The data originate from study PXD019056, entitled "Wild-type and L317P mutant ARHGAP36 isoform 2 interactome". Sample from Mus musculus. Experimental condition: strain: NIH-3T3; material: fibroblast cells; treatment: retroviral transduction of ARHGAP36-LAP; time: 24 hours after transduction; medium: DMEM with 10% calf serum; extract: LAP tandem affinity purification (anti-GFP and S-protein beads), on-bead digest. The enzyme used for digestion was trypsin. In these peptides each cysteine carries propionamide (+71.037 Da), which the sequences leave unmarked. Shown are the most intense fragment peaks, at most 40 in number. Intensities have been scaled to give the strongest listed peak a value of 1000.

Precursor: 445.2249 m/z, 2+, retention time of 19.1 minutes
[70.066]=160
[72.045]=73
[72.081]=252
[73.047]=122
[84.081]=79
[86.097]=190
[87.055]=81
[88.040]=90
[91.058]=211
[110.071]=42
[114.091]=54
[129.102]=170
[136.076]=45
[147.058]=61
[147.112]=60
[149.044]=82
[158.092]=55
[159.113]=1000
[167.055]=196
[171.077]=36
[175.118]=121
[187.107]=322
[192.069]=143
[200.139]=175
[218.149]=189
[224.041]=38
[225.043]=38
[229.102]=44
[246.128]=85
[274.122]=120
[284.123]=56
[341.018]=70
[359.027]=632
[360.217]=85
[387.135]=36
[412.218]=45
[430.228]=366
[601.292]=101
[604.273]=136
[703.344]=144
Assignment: SVVCPDAK, 99%
Mods: only the fixed ones
Chemical formula: C37H64N10O13S
Theoretical neutral mass: 888.4375 Da
Error: -2.5 ppm
Share of listed intensity explained: 58%
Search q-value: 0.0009
Source protein: Progranulin (Grn, P28798)
Organism: Mus musculus
Precursor neutral mass: 888.435 Da
Order not shown by the fragments: S1-V2, P5-D6
Annotated peaks: 70.07 is immonium P, 72.08 is immonium V, 84.08 is immonium K-17, 88.04 is immonium D, 129.10 is y1-18, 147.11 is y1, 159.11 is a2, 187.11 is b2, 200.14 is y2-18, 218.15 is y2, 246.13 is int. VC-28, 274.12 is int. VC, 284.12 is int. PDA, 387.14 is int. CPD, 412.22 is y4-18, 430.23 is y4, 604.27 is y5, 703.34 is y6